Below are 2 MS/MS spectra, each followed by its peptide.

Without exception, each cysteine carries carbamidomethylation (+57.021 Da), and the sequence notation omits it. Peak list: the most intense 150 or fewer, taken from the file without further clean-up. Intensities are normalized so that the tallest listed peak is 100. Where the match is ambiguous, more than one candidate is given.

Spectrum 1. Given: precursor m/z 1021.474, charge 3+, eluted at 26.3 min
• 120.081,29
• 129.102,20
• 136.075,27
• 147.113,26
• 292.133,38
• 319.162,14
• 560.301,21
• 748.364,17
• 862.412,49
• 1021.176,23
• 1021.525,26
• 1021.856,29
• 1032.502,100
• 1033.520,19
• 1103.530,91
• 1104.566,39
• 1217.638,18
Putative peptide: GYAFCEYVDINVTDQAIAGLNGMQLGDK (highly likely, 90%)
Elemental formula: C133H204N34O45S2
Peak identities: 120.081 (imm(F)), 129.102 (y1-H2O), 136.075 (imm(Y)), 147.113 (y1), 292.133 (b3), 319.162 (y3), 560.301 (y5), 748.364 (y7), 862.412 (y8), 1032.502 (y10), 1103.530 (y11)

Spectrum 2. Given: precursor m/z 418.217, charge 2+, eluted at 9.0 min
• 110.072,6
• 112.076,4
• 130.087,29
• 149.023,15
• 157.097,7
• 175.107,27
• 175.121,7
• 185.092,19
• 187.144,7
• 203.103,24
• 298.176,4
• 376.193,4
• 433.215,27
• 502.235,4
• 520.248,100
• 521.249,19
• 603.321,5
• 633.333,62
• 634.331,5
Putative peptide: TTAVSSNR (highly likely, 85%)
Elemental formula: C32H58N12O14
Peak identities: 175.107 (a2), 175.121 (y1), 185.092 (b2-H2O), 203.103 (b2), 376.193 (y3), 633.333 (y6), 634.331 (y6 isotope)

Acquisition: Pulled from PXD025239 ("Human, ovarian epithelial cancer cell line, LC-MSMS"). Organism of origin: Homo sapiens. The study asks which proteins bind the secreted ECM1a isoform in ovarian cancer cells, comparing wild-type ECM1a with a mutant form. HA-tagged ECM1a-WT or ECM1a-MT was pulled down with anti-HA antibody from total lysates or membrane fractions of ECM1-silenced HeyA8 cells expressing each form, or from membrane fractions of parental HeyA8 cells treated with conditioned medium from those cells. Co-IP products were separated by SDS-PAGE and gel bands were analysed by LC-MS/MS. Proteolysis was carried out with trypsin. The mass spectrometer used was Q Exactive, with HCD as the fragmentation method.